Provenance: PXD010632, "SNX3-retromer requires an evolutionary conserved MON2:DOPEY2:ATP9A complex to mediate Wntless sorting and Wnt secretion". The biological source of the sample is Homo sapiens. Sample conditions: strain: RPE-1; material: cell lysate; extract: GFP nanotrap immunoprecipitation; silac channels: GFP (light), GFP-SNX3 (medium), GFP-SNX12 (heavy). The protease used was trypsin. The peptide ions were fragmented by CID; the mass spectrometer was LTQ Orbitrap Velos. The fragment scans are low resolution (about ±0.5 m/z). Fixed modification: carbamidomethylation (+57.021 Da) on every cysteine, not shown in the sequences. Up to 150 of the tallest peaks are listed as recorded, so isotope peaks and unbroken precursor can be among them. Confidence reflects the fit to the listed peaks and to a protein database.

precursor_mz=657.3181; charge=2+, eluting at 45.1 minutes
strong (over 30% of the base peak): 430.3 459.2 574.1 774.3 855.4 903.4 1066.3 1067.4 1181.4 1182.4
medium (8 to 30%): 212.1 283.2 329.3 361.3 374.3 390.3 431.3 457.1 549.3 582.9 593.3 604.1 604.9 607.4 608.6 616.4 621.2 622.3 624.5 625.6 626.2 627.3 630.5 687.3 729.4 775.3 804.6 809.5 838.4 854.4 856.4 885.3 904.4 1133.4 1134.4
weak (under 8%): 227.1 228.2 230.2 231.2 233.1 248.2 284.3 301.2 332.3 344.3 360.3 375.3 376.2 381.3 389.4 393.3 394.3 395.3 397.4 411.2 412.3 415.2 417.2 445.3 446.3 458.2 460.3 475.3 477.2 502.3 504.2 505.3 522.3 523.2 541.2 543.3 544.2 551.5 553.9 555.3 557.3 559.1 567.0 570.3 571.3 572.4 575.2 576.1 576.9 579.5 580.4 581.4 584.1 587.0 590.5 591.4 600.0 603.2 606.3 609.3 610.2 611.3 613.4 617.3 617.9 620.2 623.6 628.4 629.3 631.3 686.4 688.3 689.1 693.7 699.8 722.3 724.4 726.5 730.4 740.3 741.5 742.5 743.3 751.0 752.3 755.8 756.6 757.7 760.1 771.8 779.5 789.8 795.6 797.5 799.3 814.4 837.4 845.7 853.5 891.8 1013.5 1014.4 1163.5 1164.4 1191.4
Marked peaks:
459.2 → y3 +YDR[+6.0201]
574.1 → y4 +D
687.3 → y5 +L
774.3 → y6 +S
903.4 → y7 +E
1066.3 → y8 +Y
1181.4 → y9 +D
248.2 → b2 +K[+4.0251]D
411.2 → b3 +Y
627.3 → b5 +ES
740.3 → b6 +L
855.4 → b7 +D
1133.4 → b9 +YD
1163.5 → y9-H2O
522.3 → b4-H2O
523.2 → b4-NH3
609.3 → b5-H2O
610.2 → b5-NH3
722.3 → b6-H2O
837.4 → b7-H2O
838.4 → b7-NH3
460.3 → y3 M+1
575.2 → y4 M+1
628.4 → b5 M+1
688.3 → y5 M+1
741.5 → b6 M+1
775.3 → y6 M+1
856.4 → b7 M+1
904.4 → y7 M+1
1067.4 → y8 M+1
1134.4 → b9 M+1
1182.4 → y9 M+1
Likeliest peptide: K[+4.0251]DYESLDYDR[+6.0201] [almost certain]
Chemical formula: C50[13C]6H78[2H]4N14O22; Calculated mass: 1312.6180 Da; Mass error: +2.7 ppm; Protein match: H(+)/Cl(-) exchange transporter 6 (CLCN6, P51797); Protein positions: 46-55; Protein's organism: Homo sapiens; Residues whose order the peaks leave open: Y8-D9